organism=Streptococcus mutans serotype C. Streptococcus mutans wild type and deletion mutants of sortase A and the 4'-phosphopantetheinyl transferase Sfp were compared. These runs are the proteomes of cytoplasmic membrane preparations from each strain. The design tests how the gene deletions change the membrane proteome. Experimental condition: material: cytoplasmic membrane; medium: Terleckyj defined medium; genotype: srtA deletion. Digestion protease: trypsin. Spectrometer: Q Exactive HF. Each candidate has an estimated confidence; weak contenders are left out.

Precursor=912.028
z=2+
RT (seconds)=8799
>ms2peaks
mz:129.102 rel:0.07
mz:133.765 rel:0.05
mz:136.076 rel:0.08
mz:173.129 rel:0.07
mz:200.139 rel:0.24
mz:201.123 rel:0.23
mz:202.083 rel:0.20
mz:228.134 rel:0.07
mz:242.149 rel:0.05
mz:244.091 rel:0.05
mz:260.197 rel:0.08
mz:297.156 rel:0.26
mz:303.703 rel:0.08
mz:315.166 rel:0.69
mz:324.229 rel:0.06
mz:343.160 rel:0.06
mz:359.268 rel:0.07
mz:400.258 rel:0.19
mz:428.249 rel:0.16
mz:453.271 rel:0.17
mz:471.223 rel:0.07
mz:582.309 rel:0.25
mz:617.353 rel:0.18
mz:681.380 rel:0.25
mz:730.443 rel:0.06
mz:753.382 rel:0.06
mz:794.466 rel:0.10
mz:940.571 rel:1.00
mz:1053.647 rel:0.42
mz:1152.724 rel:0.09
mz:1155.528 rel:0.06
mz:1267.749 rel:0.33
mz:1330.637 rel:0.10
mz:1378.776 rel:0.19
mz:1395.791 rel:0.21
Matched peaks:
260.197	y2
359.268	y3
617.353	y5
730.443	y6
940.571	y8
1053.647	y9
1152.724	y10
1267.749	y11
1395.791	y12
201.123	b2
315.166	b3
428.249	b4
129.102	y1-H2O
1378.776	y12-NH3
297.156	b3-H2O
753.382	b7-NH3
173.129	a2
400.258	a4
200.139	int. NI-CO
202.083	int. SN
228.134	int. NI
242.149	int. IQ
244.091	int. QD
324.229	int. LPL
343.160	int. QDV
453.271	int. PLLE
471.223	int. NIQD
582.309	int. PLLEE
681.380	int. PLLEEV
Candidate: ISNIQDVLPLLEEVLK (0.99)
Molecular formula: C83H143N19O26 | Calculated monoisotopic mass: 1822.0452 Da | Explained intensity: 92% | Bonds covered: 11 of 15 | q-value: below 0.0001 | Protein match: Chaperonin GroEL (groEL, Q8CWW6) | Position in protein: 225-240 | Species: Streptococcus mutans | Observed mass: 1822.041 Da | Stretches of unproven order: I1-S2, P9-L10, L15-K16